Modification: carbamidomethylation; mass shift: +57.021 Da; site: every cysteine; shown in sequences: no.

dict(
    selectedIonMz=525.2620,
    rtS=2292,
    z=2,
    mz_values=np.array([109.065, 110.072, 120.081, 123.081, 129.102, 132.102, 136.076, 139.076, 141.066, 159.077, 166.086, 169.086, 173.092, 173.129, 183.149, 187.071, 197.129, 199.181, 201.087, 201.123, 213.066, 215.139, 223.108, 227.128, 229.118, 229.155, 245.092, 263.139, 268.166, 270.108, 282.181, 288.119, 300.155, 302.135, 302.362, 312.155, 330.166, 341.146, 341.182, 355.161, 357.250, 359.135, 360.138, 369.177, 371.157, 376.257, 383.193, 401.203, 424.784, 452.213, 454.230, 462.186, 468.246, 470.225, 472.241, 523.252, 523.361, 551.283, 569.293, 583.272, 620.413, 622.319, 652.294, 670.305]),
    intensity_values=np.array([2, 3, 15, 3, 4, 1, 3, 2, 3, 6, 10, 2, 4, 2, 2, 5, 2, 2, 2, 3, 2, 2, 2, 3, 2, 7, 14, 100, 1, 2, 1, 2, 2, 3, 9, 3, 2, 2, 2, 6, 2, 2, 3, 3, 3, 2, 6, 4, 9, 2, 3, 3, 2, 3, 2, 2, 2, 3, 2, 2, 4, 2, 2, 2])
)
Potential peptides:
1. ADLTAESVPF - 99%
Elemental formula: C47H72N10O17
Mass error: +1.7 ppm
Backbone bonds with an ion: 6 of 9
Termini: one end was not made by the enzyme
Identified fragments: 120.081 [immonium F], 159.077 [a2], 166.086 [y1], 173.092 [internal TA], 187.071 [b2], 197.129 [internal VP], 201.087 [internal AE], 201.123 [internal DL-CO], 215.139 [internal LT], 229.118 [internal DL], 263.139 [y2], 270.108 [internal AES-H2O], 288.119 [internal AES], 300.155 [b3], 302.135 [internal TAE], 312.155 [internal DLT-H2O], 330.166 [internal DLT], 383.193 [b4-H2O], 401.203 [b4], 454.230 [b5-H2O], 472.241 [b5], 583.272 [b6-H2O], 670.305 [b7-H2O]

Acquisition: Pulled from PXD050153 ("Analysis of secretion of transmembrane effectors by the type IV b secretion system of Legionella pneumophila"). Sample origin: Legionella pneumophila. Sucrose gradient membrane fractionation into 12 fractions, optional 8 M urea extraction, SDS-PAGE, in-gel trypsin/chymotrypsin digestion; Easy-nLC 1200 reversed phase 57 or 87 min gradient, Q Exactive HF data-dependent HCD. Cleaved with trypsin. Fragmentation by HCD.